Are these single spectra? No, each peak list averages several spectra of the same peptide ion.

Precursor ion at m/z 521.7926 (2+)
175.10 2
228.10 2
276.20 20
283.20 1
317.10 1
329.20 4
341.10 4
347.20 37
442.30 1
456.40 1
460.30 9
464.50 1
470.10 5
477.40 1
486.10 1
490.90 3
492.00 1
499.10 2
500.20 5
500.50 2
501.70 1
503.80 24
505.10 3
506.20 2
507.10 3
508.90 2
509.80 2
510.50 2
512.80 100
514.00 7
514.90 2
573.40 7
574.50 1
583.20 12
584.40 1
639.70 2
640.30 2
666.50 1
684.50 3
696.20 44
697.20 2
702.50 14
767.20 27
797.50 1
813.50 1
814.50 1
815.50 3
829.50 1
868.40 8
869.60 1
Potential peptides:
1. DPKEILAEK - high
Formula: C46H79N11O16
Share of listed intensity explained: 77%
Backbone bonds with an ion: 5 of 8
Fragment assignments:
* 276.20 = y2+
* 329.20 = y3-H2O+
* 341.10 = b3+
* 347.20 = y3+
* 460.30 = y4+
* 470.10 = b4+
* 512.80 = precursor-H2O++
* 573.40 = y5+
* 574.50 = y5+ 13C
* 583.20 = b5+
* 684.50 = y6-H2O+
* 696.20 = b6+
* 697.20 = b6+ 13C
* 702.50 = y6+
* 767.20 = b7+
* 868.40 = a8+

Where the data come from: Sample: Rattus norvegicus. Precursors were fragmented using CID. Low-resolution MS/MS; allow 0.5 m/z on fragment masses.